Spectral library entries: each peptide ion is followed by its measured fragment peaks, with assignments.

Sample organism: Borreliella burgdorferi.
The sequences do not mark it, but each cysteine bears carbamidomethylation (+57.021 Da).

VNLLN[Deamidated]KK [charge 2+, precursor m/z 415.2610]
Mz = 84.08 | y = 26 | ion = imm K-NH3
Mz = 86.10 | y = 66 | ion = imm L/I
Mz = 87.06 | y = 9 | ion = imm N
Mz = 88.04 | y = 13
Mz = 91.06 | y = 5
Mz = 110.07 | y = 45
Mz = 116.07 | y = 7
Mz = 120.08 | y = 9
Mz = 127.09 | y = 6
Mz = 129.10 | y = 61 | ion = y1-H2O
Mz = 130.09 | y = 13 | ion = y1-NH3
Mz = 136.08 | y = 11
Mz = 141.10 | y = 8
Mz = 147.11 | y = 14 | ion = y1
Mz = 158.09 | y = 39
Mz = 169.10 | y = 12
Mz = 175.12 | y = 100
Mz = 178.21 | y = 22
Mz = 186.12 | y = 76 | ion = a2
Mz = 196.14 | y = 8
Mz = 197.13 | y = 11
Mz = 199.18 | y = 7
Mz = 214.12 | y = 15 | ion = b2
Mz = 214.16 | y = 22
Mz = 224.14 | y = 9
Mz = 226.12 | y = 8
Mz = 239.11 | y = 11
Mz = 241.12 | y = 7
Mz = 242.15 | y = 9
Mz = 244.13 | y = 16
Mz = 249.10 | y = 6
Mz = 250.12 | y = 6
Mz = 251.10 | y = 6
Mz = 257.20 | y = 6 | ion = y2-H2O
Mz = 258.14 | y = 7
Mz = 259.15 | y = 8
Mz = 260.15 | y = 11
Mz = 267.11 | y = 25
Mz = 268.11 | y = 26
Mz = 269.11 | y = 38
Mz = 271.18 | y = 6
Mz = 275.21 | y = 23 | ion = y2
Mz = 278.16 | y = 8
Mz = 287.12 | y = 7
Mz = 288.20 | y = 5
Mz = 319.16 | y = 10
Mz = 319.66 | y = 14
Mz = 338.22 | y = 8
Mz = 339.20 | y = 6
Mz = 344.98 | y = 16
Mz = 357.21 | y = 6 | ion = y6-NH3^2
Mz = 379.20 | y = 6
Mz = 381.23 | y = 50
Mz = 382.21 | y = 18
Mz = 390.24 | y = 14 | ion = y3
Mz = 397.21 | y = 5
Mz = 398.25 | y = 70
Mz = 399.24 | y = 38
Mz = 420.22 | y = 18
Mz = 503.32 | y = 12 | ion = y4
Mz = 553.30 | y = 9
Mz = 616.40 | y = 35 | ion = y5
Mz = 637.31 | y = 13
Mz = 708.34 | y = 5
Estimated confidence: almost certain, 99%